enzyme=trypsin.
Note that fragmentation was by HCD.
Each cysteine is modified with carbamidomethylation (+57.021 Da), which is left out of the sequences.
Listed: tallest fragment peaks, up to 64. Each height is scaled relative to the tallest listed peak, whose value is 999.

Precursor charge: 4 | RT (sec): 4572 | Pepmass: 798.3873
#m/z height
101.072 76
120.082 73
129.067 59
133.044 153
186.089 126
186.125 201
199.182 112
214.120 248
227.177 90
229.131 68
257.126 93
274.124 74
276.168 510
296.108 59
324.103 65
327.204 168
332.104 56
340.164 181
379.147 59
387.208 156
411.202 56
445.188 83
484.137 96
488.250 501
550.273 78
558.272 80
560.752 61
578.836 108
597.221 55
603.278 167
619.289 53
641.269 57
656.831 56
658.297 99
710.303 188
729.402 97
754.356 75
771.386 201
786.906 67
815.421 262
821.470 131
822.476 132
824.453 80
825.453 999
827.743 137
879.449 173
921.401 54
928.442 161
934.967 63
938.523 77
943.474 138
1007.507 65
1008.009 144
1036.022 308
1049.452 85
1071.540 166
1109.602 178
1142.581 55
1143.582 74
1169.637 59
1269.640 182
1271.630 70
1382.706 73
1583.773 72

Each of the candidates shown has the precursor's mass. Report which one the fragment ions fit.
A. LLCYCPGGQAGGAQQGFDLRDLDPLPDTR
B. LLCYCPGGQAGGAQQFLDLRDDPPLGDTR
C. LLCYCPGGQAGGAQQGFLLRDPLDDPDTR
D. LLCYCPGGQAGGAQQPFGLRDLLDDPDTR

Answer: C (LLCYCPGGQAGGAQQGFLLRDPLDDPDTR). Matches (b and y ions) = 16 for A, 14 for B, 19 for C and 16 for D.

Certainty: confident
Identified fragments: 276.168 y2, 488.250 y4, 1036.022 y19²⁺, 815.421 y14²⁺, 710.303 b5, 340.164 internal PGGQ, 879.449 y15²⁺, 603.278 y5, 1071.540 y20²⁺, 928.442 y8, 387.208 b3, 133.044 imm(C(cam)), 1008.009 y18²⁺ iso1, 943.474 y16²⁺, 827.743 y24³⁺, 186.089 internal GQ, 199.182 a2, 484.137 internal CYC, 257.126 internal QQ, 227.177 b2, 1049.452 b9, 550.273 b4, 101.072 imm(Q), 274.124 internal LC, 120.082 imm(F), 229.131 internal QQ-CO, 786.906 y13²⁺, 1007.507 y18²⁺, 324.103 internal CY, 934.967 y16-NH3²⁺, 129.067 internal AG, 296.108 internal CY-CO, 656.831 y11²⁺, 411.202 internal PGGQA, 597.221 internal LCYC, 921.401 b8